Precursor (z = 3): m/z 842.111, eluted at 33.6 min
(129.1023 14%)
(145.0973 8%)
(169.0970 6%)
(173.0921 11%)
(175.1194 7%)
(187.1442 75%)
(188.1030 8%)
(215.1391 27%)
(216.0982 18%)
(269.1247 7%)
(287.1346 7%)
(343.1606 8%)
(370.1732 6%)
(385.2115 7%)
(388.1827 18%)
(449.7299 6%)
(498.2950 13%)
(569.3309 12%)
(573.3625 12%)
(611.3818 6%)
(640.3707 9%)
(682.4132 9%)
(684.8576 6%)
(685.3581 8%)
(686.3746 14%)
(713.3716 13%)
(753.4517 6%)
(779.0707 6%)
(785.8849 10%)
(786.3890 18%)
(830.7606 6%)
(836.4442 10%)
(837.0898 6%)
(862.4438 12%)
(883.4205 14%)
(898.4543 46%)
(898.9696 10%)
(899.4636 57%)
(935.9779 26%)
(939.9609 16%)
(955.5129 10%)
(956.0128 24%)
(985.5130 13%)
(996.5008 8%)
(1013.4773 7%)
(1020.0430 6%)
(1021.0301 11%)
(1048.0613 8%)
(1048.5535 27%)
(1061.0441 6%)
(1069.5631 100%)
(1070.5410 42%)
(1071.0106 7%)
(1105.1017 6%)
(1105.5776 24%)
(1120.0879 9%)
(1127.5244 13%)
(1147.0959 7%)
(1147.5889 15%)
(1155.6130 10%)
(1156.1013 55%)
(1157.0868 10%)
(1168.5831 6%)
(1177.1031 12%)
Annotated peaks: y1 +R at 175.1194; y5 at 686.3746; y7 +PD at 898.4543; y7++ at 449.7299; y8 +D at 1013.4773; y9 +N at 1127.5244; y11++ +LK at 684.8576; y13++ +SD at 785.8849; y15++ +LL at 898.9696; y16++ +L at 955.5129; y18++ +GQ at 1048.0613; b2 +TL at 215.1391; a2 at 187.1442; y11++ isotope at 685.3581
Peptide: TLTNGQLLLSDLKNDPDFVQHR
Match confidence: confident, 99%
PTMs: none
Intensity explained: 24%
Precursor neutral mass: 2523.311 Da

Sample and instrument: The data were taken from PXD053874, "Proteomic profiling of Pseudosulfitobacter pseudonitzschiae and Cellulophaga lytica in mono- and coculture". Species in the dataset: Cellulophaga lytica and Pseudosulfitobacter pseudonitzschiae. Conditions of this sample: material: cells from agar colonies; medium: RMAR agar (1.2% agar). Protein cleavage by trypsin. The mass spectrometer used was Orbitrap Exploris 480, with HCD as the fragmentation method.